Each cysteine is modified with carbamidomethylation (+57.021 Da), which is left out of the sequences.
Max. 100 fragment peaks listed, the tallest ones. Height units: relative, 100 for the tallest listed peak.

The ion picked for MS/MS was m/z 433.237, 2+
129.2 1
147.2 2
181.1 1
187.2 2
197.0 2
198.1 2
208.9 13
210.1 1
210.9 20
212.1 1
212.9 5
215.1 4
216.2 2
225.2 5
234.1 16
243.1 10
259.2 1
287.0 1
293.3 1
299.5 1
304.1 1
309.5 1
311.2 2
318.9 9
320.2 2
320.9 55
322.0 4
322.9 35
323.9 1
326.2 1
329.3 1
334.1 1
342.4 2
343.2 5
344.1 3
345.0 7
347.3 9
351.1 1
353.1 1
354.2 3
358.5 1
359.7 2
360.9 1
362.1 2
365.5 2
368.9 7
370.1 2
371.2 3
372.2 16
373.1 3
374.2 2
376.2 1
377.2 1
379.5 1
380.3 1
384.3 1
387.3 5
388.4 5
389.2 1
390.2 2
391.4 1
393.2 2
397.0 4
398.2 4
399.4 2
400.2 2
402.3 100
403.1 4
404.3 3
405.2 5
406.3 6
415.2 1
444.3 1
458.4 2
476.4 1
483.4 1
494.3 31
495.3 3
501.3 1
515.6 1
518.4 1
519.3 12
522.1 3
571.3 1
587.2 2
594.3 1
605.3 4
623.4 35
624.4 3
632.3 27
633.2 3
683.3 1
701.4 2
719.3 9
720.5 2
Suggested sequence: [Formyl]-TLEFISK
Est. probability: 80%
Other possibilities: T[Formyl]LEFISK (10%)
Neutral mass: 864.459 Da
Ion assignments under the best match: 147.2 [y1]; 215.1 [a2]; 225.2 [b2-H2O]; 234.1 [y2]; 243.1 [b2]; 347.3 [y3]; 354.2 [b3-H2O]; 372.2 [b3]; 373.1 [b3 13C]; 494.3 [y4]; 495.3 [y4 13C]; 519.3 [b4]; 605.3 [y5-H2O]; 623.4 [y5]; 624.4 [y5 13C]; 632.3 [b5]; 633.2 [b5 13C]; 701.4 [b6-H2O]; 719.3 [b6]; 720.5 [b6 13C]

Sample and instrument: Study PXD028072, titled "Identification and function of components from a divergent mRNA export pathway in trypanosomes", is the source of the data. This one is from Trypanosoma cruzi Dm28c. The digest was prepared with trypsin. Which instrument? LTQ Orbitrap XL ETD. MS2 resolution: low (0.5 m/z tolerance).